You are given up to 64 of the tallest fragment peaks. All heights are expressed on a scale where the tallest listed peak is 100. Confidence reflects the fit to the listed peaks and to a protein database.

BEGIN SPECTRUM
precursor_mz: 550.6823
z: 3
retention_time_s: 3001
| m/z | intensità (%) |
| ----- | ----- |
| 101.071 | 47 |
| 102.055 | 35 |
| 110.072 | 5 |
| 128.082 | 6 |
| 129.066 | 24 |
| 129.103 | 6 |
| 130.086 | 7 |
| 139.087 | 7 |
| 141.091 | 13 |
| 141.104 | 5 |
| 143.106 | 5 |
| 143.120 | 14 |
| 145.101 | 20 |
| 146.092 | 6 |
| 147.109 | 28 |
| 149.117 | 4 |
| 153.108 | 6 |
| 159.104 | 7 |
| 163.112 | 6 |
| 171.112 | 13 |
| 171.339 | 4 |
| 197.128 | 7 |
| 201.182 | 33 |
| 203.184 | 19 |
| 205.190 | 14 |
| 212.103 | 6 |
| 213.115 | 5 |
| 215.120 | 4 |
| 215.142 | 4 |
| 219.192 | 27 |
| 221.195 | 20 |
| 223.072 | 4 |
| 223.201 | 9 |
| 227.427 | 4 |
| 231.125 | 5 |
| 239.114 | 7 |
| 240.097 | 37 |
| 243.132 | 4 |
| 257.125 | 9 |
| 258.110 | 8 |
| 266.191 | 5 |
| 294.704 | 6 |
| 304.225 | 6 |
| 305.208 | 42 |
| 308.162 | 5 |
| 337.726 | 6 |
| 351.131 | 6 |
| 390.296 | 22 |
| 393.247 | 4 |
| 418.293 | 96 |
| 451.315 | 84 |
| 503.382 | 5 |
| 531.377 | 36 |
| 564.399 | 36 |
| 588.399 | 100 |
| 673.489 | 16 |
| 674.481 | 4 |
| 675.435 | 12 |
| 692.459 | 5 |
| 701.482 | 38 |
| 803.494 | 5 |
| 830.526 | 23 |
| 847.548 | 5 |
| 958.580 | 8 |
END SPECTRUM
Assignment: [+304.2054]-ILGLEQQLK[+304.2054] (0.99)
Elemental formula: C61[13C]14H132N18[15N]2O20
Calculated monoisotopic mass: 1649.0337 Da
Matched intensity: 55%
Bond coverage: 8 of 8
Residues the ladder does not order: none
Fragment ions: {"101.071": "Q immonium", "102.055": "E immonium", "171.112": "internal LG", "243.132": "internal LE", "390.296": "a1", "418.293": "b1", "451.315": "y1", "503.382": "a2", "531.377": "b2", "564.399": "y2", "588.399": "b3", "673.489": "a4", "675.435": "y3-NH3", "692.459": "y3", "701.482": "b4", "803.494": "y4-NH3", "830.526": "b5", "958.580": "b6"}

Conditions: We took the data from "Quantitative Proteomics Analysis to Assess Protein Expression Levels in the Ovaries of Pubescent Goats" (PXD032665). The sample was prepared from Capra hircus. The sample: strain: Anhui white goat; material: ovary; itraq mix: prepubertal and pubertal ovaries. Enzyme: trypsin. Acquisition instrument: Q Exactive HF.